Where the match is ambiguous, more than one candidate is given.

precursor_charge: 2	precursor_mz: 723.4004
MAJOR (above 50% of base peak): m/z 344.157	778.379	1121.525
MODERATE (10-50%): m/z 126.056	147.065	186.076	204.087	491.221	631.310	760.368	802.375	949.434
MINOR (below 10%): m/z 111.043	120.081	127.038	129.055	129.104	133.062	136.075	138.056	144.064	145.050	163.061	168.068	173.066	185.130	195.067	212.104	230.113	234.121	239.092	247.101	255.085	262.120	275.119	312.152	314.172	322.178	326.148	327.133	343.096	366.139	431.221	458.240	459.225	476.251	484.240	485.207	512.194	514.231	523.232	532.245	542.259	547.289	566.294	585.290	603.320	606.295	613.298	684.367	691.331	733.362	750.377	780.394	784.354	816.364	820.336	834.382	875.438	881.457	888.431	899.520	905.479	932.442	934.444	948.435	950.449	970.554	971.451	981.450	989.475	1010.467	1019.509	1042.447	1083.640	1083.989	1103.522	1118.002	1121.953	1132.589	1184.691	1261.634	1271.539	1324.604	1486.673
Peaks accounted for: 899.520 is y8, 970.554 is y9 +A, 1083.640 is y10 +L, 1184.691 is y11 +T, 262.120 is b2 +NF, 476.251 is b4 +TL, 547.289 is b5 +A, 129.104 is y1-H2O, 458.240 is b4-H2O, 459.225 is b4-NH3, 234.121 is a2, 120.081 is imm F
Likeliest peptide: NFTLAPVADELKK [85%] or other [15%]
Mods: none
Mass error: -4.4 ppm
Explained intensity: 6%
Bonds covered: 4 of 12
From protein: Phosphoglycerate kinase (A0A1Z5LI89)
Organism: Ornithodoros moubata
Order not fixed by the main ion series: N1-F2, P6-K13

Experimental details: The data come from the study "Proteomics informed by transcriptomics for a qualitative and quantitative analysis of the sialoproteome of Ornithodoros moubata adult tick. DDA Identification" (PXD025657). Origin (species): Ornithodoros moubata. Sample details: material: saliva; time: adult. Digested with trypsin. Mass spectrometer used: TripleTOF 6600.